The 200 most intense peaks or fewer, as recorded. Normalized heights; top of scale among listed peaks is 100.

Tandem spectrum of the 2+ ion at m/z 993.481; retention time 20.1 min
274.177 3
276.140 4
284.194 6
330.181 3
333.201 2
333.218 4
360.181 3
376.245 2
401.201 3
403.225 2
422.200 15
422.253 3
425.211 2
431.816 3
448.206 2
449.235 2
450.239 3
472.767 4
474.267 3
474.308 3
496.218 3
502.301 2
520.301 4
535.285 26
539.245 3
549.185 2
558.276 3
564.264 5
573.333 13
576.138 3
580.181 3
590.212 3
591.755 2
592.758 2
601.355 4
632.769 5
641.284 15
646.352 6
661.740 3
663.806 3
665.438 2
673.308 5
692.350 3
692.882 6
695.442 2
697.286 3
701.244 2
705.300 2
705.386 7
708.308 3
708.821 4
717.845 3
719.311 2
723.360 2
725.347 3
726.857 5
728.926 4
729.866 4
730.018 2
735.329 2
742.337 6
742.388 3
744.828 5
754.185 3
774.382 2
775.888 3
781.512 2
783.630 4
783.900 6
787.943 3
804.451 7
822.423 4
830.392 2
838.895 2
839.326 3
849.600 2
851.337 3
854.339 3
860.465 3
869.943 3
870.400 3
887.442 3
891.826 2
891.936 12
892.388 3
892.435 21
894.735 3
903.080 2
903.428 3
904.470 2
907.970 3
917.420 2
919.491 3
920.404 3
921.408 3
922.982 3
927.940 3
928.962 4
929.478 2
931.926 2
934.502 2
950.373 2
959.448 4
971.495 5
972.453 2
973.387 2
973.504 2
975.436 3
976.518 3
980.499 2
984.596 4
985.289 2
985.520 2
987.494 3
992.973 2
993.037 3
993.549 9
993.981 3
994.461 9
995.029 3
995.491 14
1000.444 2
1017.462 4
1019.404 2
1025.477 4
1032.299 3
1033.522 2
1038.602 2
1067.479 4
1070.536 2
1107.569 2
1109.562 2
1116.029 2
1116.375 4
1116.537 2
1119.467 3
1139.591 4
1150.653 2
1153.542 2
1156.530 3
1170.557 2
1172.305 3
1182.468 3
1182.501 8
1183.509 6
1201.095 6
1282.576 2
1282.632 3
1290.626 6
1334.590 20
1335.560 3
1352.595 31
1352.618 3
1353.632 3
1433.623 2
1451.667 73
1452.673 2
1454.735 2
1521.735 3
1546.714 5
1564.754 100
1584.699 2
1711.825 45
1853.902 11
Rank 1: YTLADGGGNAFDVAVIFAAN
Estimated confidence: 99%
PTMs: none
Theoretical neutral mass: 1984.9531 Da
Intensity explained: 42%
Backbone bonds with an ion: 12 of 19
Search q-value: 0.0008
Precursor neutral mass: 1984.947 Da
Peptide ends: one end was not made by the enzyme
Order not shown by the fragments: Y1-A4, N9-A10
Peak labels: 422.200 y4, 535.285 y5 +I, 705.386 y7 +AV, 804.451 y8 +V, 919.491 y9 +D, 449.235 b4, 564.264 b5 +D, 735.329 b8 +GGG, 920.404 b10 +NA, 1067.479 b11 +F, 1182.501 b12 +D, 1352.618 b14 +VA, 1451.667 b15 +V, 1564.754 b16 +I, 1711.825 b17 +F, 1853.902 b19 +AA, 1290.626 y13-18, 1334.590 b14-18, 1335.560 b14-17, 284.194 internal AVI, 401.201 internal TLAD, 921.408 b10 M+1, 1183.509 b12 M+1, 1353.632 b14 M+1, 1452.673 b15 M+1

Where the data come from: Digestion: trypsin. Fragment spectra were generated by CID and measured on timsTOF Pro.